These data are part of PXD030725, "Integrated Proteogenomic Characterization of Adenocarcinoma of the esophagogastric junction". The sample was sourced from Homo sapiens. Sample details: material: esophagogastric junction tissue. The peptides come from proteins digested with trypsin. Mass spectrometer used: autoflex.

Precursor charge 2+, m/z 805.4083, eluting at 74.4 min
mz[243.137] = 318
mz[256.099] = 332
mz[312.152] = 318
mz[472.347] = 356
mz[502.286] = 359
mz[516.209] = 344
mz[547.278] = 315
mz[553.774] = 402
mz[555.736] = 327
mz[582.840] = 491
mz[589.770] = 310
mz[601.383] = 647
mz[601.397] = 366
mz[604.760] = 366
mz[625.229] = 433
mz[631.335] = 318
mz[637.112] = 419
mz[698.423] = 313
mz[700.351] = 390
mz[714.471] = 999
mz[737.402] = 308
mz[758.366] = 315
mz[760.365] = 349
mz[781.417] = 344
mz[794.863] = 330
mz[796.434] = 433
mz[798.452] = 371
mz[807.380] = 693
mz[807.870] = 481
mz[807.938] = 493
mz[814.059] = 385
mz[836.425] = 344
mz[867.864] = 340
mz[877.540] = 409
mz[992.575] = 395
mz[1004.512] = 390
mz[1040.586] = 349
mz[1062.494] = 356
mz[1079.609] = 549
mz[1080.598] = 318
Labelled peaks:
y4	472.347
y5	601.397
y6	714.471
y7	877.540
y8	992.575
y9	1079.609
Sequences that fit:
1. WSEQSDYLELLVK (secure)
Cleavages seen: 6 of 12 | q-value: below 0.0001 | Taxon: Homo sapiens | Measured neutral mass: 1608.802 Da | Residues whose order the peaks leave open: W1-Q4, L10-K13